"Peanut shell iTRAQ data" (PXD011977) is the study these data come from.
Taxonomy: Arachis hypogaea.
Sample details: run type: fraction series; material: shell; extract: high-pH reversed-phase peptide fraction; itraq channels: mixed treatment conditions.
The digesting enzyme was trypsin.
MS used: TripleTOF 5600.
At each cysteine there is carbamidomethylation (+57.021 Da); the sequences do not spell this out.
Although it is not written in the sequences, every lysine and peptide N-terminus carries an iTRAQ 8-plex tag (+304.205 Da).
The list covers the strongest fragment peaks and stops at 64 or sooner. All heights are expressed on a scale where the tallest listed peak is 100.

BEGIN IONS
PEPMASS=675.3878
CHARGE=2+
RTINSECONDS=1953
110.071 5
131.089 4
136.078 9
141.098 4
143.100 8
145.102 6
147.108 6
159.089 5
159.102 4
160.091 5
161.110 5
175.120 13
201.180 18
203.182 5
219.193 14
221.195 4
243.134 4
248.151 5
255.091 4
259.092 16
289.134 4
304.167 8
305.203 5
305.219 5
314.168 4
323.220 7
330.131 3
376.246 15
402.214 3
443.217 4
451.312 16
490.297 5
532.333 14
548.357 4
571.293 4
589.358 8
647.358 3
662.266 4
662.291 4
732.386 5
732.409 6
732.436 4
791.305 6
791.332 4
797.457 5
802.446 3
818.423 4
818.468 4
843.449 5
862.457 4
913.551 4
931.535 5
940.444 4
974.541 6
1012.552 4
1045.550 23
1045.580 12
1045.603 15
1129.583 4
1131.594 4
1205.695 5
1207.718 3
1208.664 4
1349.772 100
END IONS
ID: ALEAELLMR
Confidence: 0.90
Mods: only the fixed ones
Precursor mass error: -6.0 ppm
Matched intensity: 35%
Backbone bonds with an ion: 5 of 8
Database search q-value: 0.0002
Marked peaks:
1349.772 → precursor
376.246 → b(1)
532.333 → y(4)
175.120 → y(1)
974.541 → y(8)
732.409 → y(6)
931.535 → b(6)
843.449 → y(7)-H2O
289.134 → y(2)-NH3
818.468 → b(5)
402.214 → y(3)-NH3